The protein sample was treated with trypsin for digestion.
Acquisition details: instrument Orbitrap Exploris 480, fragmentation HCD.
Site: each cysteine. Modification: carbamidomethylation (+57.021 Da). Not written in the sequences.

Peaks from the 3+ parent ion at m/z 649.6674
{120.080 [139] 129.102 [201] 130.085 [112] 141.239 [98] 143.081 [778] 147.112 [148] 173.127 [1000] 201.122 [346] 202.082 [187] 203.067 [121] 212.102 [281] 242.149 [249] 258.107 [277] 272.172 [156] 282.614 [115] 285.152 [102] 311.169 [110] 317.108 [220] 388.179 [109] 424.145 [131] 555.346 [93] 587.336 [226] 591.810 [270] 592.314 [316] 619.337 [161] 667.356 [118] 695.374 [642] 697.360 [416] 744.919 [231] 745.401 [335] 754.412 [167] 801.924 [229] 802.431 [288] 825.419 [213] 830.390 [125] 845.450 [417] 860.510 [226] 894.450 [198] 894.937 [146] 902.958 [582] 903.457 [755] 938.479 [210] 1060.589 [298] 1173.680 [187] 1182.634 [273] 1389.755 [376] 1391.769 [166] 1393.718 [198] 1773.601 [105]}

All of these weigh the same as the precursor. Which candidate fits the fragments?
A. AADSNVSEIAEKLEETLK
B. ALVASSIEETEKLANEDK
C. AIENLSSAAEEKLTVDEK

A
Tally of matched b and y ions: 15 for A, 2 for B and 2 for C.

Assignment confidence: very high
Explained peaks:
129.102 → y1-H2O
130.085 → y1-NH3
143.081 → b2
147.112 → y1
202.082 → int. SN
203.067 → int. DS
258.107 → b3
317.108 → int. DSN
388.179 → int. SNVS
587.336 → y10(2+)
619.337 → y5
695.374 → y12(2+)
744.919 → y13(2+)
801.924 → y14(2+)
802.431 → y14(2+) isotope
845.450 → y15(2+)
860.510 → y7
894.450 → y16-NH3(2+)
902.958 → y16(2+)
903.457 → y16(2+) isotope
938.479 → y17(2+)
1060.589 → y9
1173.680 → y10
1389.755 → y12